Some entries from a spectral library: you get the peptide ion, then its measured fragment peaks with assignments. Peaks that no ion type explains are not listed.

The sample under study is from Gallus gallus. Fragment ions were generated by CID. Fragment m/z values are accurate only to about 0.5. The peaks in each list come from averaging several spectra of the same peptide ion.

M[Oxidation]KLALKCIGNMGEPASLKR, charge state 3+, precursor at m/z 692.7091
    (303.3 3) (y2)
    (416.4 3) (y3)
    (495.0 4) (y9^2)
    (503.4 6) (y4)
    (552.0 6) (y10^2)
    (571.3 11) (y11-H2O^2)
    (580.5 31) (y11^2)
    (671.5 100) (y6)
    (672.5 29) (y6 13C)
    (683.5 10) (b6-H2O)
    (800.5 10) (y7)
    (801.5 4) (y7 13C)
    (857.5 59) (y8)
    (858.5 19) (y8 13C)
    (988.5 13) (y9)
    (989.5 6) (y9 13C)
Estimated confidence: 0.99

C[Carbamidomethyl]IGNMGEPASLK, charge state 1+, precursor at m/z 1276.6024
    (515.4 30) (y5)
    (745.3 8) (b7-NH3)
    (832.4 5) (y8)
    (946.5 3) (y9)
    (1003.4 13) (y10)
    (1112.4 5) (b11-H2O)
    (1258.7 35) (precursor-H2O)
    (1259.5 100) (precursor-NH3)
Estimated confidence: 0.99

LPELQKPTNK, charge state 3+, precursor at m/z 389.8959
    (131.1 3) (y2^2)
    (230.2 2) (y4^2)
    (340.4 18) (b3)
    (352.6 27) (y9^3)
    (459.3 4) (y4)
    (470.4 4) (y8-H2O^2)
    (479.6 15) (y8^2)
    (528.1 100) (y9^2)
Estimated confidence: 0.99

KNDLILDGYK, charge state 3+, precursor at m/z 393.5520
    (241.7 7) (y4^2)
    (292.6 35) (b5^2)
    (298.3 74) (y5^2)
    (349.2 34) (b6^2 or y3-H2O)
    (354.8 7) (y6^2)
    (358.1 3) (b3)
    (367.3 14) (y3)
    (368.2 1) (y3 13C)
    (406.8 2) (b7^2)
    (471.3 82) (b4)
    (472.3 6) (b4 13C)
    (482.3 62) (y4)
    (483.4 5) (y4 13C)
    (584.3 83) (b5)
    (585.4 9) (b5 13C)
    (595.3 100) (y5)
    (596.4 9) (y5 13C)
    (697.5 3) (b6)
    (708.4 3) (y6)
Estimated confidence: 0.99

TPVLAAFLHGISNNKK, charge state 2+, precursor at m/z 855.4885
    (411.3 9) (b4)
    (464.3 13) (b5-H2O)
    (482.3 9) (b5)
    (535.4 20) (b6-H2O)
    (553.3 12) (b6)
    (573.4 11) (y5-NH3)
    (590.4 41) (y5)
    (591.4 8) (y5 13C)
    (650.6 9) (y12^2)
    (682.4 21) (b7-H2O)
    (700.4 16) (b7)
    (703.5 11) (y6)
    (742.4 14) (y7-H2O)
    (760.5 100) (y7)
    (761.5 28) (y7 13C)
    (795.5 26) (b8-H2O)
    (796.5 12) (b8-H2O 13C)
    (813.4 23) (b8)
    (846.7 30) (precursor-H2O^2)
    (879.5 12) (y8-H2O)
    (880.5 15) (y8-NH3)
    (897.5 85) (y8)
    (898.5 30) (y8 13C)
    (922.5 10) (a9)
    (932.5 20) (b9-H2O)
    (933.6 9) (b9-H2O 13C)
    (950.5 67) (b9)
    (951.5 27) (b9 13C)
    (1007.5 17) (b10)
    (1010.5 44) (y9)
    (1011.5 25) (y9 13C)
    (1120.6 83) (b11)
    (1121.6 43) (b11 13C)
    (1140.6 9) (y10-NH3)
    (1157.6 50) (y10)
    (1158.6 26) (y10 13C)
    (1207.6 14) (b12)
    (1228.6 43) (y11)
    (1229.7 24) (y11 13C)
    (1299.7 32) (y12)
    (1300.7 18) (y12 13C)
    (1321.6 12) (b13)
    (1412.7 12) (y13)
    (1435.7 15) (b14)
    (1436.7 10) (b14 13C)
    (1563.7 10) (b15)
Estimated confidence: 0.99